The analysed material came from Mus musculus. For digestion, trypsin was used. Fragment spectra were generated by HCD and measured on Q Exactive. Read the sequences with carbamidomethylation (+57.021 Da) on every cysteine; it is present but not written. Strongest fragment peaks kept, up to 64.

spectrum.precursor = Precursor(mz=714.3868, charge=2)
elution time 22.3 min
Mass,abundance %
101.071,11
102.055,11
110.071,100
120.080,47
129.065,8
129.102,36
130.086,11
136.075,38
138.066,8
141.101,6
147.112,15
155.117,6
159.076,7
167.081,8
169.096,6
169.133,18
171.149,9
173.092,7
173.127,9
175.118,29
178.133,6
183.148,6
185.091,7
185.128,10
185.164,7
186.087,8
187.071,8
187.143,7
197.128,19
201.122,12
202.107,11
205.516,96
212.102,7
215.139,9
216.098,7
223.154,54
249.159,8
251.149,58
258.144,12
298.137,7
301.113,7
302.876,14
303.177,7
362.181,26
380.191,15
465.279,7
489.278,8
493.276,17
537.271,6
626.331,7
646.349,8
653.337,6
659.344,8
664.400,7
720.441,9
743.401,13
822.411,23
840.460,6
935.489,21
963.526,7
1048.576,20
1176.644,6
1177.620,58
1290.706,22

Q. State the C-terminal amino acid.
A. Arginine, i.e. R.

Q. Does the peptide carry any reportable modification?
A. The answer is yes: deamidation on Q3.

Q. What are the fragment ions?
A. 101.071 is Imm-Q; 102.055 is Imm-E; 110.071 is Imm-H; 136.075 is Imm-Y; 175.118 is y1; 223.154 is a2; 251.149 is b2; 303.177 is y2; 362.181 is b3-H2O; 380.191 is b3; 465.279 is a4; 493.276 is b4; 659.344 is y5; 822.411 is y6; 935.489 is y7; 1048.576 is y8; 1177.620 is y9; 1290.706 is y10

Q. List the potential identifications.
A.
1. HLQ[+0.9840]IIYEINQR - 99%

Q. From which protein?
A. Glycogen phosphorylase, muscle form (Pygm, Q9WUB3), residues 400 to 410 (shared; other genes: 1).